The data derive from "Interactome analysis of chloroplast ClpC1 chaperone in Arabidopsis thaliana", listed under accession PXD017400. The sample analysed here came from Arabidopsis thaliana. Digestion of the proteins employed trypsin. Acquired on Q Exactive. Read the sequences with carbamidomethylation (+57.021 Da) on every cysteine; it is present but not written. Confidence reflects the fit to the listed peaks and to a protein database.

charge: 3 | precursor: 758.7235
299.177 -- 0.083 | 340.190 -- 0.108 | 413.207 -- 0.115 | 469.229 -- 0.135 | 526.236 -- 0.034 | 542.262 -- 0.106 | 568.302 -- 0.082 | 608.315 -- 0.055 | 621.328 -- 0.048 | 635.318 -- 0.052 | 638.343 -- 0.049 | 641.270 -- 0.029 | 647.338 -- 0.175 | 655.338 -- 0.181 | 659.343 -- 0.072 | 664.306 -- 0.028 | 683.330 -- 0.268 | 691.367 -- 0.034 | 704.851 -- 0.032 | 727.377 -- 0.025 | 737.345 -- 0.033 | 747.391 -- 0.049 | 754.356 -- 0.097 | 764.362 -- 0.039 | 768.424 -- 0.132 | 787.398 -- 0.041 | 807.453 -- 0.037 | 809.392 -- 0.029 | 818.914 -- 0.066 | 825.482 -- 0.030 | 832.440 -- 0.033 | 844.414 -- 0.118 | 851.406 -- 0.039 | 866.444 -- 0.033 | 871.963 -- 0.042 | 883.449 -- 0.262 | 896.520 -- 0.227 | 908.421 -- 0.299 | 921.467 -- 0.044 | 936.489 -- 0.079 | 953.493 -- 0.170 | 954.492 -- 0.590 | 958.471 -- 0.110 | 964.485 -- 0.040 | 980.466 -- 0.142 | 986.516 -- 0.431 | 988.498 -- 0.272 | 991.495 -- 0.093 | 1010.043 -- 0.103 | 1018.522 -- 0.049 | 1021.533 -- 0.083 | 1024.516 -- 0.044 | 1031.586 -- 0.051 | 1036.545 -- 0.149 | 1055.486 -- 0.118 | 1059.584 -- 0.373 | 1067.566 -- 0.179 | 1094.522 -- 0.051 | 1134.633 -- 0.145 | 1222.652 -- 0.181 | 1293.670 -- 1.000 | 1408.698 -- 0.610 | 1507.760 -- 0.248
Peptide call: LNAPLEEVDPEIADIIEHEK [firm, 99%]
PTMs: none
Backbone bonds with an ion: 12 of 19
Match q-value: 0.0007
Observed mass: 2273.149 Da
Termini: one end was not made by the enzyme
Fragment matches: 413.207: y3, 469.229: y8-NH3 2+, 542.262: y4, 621.328: b6-NH3, 638.343: b6, 647.338: y11 2+, 655.338: y5, 704.851: y12 2+, 768.424: y6, 818.914: y14 2+, 883.449: y7, 936.489: y8-H2O, 954.492: y8, 988.498: y17 2+, 991.495: b18-NH3 2+, 1067.566: y9, 1293.670: y11, 1408.698: y12, 1507.760: y13